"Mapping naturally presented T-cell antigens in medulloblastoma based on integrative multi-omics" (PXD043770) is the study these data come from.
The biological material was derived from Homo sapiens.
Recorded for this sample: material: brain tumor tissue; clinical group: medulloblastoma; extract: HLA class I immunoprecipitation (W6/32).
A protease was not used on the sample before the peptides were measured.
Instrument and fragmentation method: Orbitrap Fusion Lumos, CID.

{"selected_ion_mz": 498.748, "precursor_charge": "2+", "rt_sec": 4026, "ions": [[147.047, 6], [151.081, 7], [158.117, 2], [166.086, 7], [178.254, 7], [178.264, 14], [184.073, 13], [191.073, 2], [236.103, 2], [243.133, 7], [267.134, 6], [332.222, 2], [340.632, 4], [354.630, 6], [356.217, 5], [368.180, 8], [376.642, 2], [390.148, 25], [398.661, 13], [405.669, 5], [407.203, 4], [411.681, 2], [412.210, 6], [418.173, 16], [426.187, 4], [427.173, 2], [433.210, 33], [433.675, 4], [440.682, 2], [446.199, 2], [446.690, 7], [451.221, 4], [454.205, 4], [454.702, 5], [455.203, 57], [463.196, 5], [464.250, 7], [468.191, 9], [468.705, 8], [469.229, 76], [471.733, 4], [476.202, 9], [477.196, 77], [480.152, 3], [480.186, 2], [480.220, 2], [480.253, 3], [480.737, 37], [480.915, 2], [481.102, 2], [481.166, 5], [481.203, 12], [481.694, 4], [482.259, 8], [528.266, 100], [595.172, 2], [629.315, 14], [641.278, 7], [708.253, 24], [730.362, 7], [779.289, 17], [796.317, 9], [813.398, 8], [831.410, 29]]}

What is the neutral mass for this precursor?
Subtract 1.00728 from the m/z and multiply the result by 2: 995.481 Da.

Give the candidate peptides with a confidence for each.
{"LEIGDTTTF": "99%"}

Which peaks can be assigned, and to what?
166.086 y1 | 243.133 b2 | 267.134 y2 | 356.217 b3 | 368.180 y3 | 451.221 y4-H2O | 469.229 y4 | 528.266 b5 | 629.315 b6 | 641.278 y6 | 730.362 b7 | 813.398 b8-H2O | 831.410 b8